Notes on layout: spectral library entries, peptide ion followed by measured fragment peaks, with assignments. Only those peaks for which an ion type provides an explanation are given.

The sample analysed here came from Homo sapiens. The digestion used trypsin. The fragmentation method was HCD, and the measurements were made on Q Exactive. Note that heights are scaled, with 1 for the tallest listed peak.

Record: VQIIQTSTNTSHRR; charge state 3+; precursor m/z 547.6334
{175.119, 0.11} = y1
{200.139, 0.03} = a2
{211.108, 0.16} = b2-NH3
{214.155, 0.03} = int QI-CO
{228.134, 0.49} = b2
{242.149, 0.05} = int QI
{341.218, 0.08} = b3
{479.745, 0.04} = y8²⁺
{530.266, 0.15} = y9²⁺
{585.292, 0.05} = y10-H2O²⁺
{585.786, 0.11} = y10-NH3²⁺
{594.297, 0.30} = y10²⁺
{641.834, 0.03} = y11-H2O²⁺
{642.329, 0.06} = y11-NH3²⁺
{650.839, 0.60} = y11²⁺
{698.377, 0.07} = y12-H2O²⁺
{698.870, 0.08} = y12-NH3²⁺
{707.381, 1.00} = y12²⁺
{762.897, 0.17} = y13-NH3²⁺
{771.411, 0.12} = y13²⁺
{1042.499, 0.04} = y9-NH3
Estimated confidence: 99%

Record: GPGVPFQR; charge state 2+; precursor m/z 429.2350
{70.066, 0.21} = immonium P
{72.081, 0.07} = immonium V
{84.045, 0.02} = immonium Q-NH3
{101.071, 0.02} = immonium Q
{120.081, 0.03} = immonium F
{127.087, 0.20} = a2
{155.081, 0.22} = b2
{175.119, 0.09} = y1
{194.092, 0.01} = b3-H2O
{212.103, 0.33} = b3
{217.133, 0.01} = int PF-CO
{245.129, 0.01} = int PF
{254.149, 0.02} = int PGV
{274.153, 0.04} = y4²⁺
{283.176, 0.51} = a4
{286.151, 0.03} = y2-NH3
{293.161, 0.02} = b4-H2O
{303.178, 0.01} = y2
{311.171, 0.08} = b4
{373.186, 0.02} = int PFQ
{400.722, 0.01} = y7²⁺
{433.219, 0.01} = y3-NH3
{450.245, 0.02} = y3
{530.271, 0.08} = y4-NH3
{547.298, 1.00} = y4
{646.365, 0.02} = y5
{703.387, 0.13} = y6
Estimated confidence: 99%